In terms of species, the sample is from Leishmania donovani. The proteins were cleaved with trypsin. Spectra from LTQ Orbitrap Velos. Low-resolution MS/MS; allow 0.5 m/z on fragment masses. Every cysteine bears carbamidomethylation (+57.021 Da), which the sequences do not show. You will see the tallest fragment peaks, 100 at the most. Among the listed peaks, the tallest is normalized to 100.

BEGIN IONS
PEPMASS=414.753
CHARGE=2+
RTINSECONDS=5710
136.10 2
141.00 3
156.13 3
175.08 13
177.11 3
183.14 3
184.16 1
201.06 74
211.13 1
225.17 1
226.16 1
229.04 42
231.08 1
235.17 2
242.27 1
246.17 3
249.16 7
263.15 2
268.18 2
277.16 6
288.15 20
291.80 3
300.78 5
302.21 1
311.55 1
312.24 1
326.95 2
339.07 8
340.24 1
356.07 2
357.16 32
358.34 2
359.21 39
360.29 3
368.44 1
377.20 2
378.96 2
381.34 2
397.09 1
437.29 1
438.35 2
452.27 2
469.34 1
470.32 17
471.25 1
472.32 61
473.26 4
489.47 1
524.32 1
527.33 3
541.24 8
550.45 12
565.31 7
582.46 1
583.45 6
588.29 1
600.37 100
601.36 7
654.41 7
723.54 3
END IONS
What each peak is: 600.37: y5, 201.06: a2, 472.32: y4, 229.04: b2, 359.21: y3, 357.16: b3, 288.15: y2, 470.32: b4, 175.08: y1, 339.07: b3-H2O, 541.24: b5, 654.41: b6, 601.36: y5 isotope, 300.78: y5++, 473.26: y4 isotope, 360.29: y3 isotope, 452.27: b4-H2O, 358.34: b3 isotope, 471.25: b4 isotope
Candidate: DIQLALR
Confidence in the match: 50%
Next best: DLQLALR, probability 50%
Neutral mass: 827.491 Da